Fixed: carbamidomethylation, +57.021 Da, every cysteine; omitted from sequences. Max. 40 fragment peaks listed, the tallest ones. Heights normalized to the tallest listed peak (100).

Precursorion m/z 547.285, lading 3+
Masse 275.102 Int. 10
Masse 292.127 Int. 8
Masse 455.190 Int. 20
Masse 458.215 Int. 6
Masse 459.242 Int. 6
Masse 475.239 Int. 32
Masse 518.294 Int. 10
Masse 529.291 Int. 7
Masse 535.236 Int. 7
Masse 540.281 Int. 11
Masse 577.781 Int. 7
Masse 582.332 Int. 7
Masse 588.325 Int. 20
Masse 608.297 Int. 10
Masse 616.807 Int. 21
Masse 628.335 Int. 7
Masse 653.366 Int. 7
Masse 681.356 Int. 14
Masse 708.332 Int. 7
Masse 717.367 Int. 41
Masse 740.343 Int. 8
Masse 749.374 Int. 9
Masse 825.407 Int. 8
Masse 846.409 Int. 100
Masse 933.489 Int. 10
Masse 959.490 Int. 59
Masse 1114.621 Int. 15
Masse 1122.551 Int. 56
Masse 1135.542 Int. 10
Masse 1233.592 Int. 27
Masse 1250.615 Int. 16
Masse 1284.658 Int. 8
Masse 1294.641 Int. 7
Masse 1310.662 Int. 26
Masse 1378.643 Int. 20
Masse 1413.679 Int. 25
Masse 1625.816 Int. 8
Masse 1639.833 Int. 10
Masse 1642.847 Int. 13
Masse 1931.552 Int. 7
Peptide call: IIYQYIEEIYHR
Estimated probability: 0.99
Modified residues: none
Elemental formula: C78H114N18O21
Calculated mass: 1638.8406 Da
Explained intensity: 72%
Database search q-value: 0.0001
Termini: one end was not made by the enzyme
Assignments: 475.239: y3, 588.325: y4, 717.367: y5, 846.409: y6, 959.490: y7, 1122.551: y8, 1250.615: y9, 1413.679: y10, 518.294: b4, 681.356: b5, 458.215: y3-17, 1233.592: y9-17, 616.807: y9-18^2+, 1310.662: b10-18, 653.366: a5, 1639.833: precursor, 292.127: int YQ, 455.190: int YQY, 535.236: int YIEE

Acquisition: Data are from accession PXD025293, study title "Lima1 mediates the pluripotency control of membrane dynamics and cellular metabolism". The analysed material came from Mus musculus. The digesting enzyme was trypsin. MS/MS acquired on timsTOF Pro. Where isotope peaks gave a fragment's charge, it was converted to its singly charged m/z.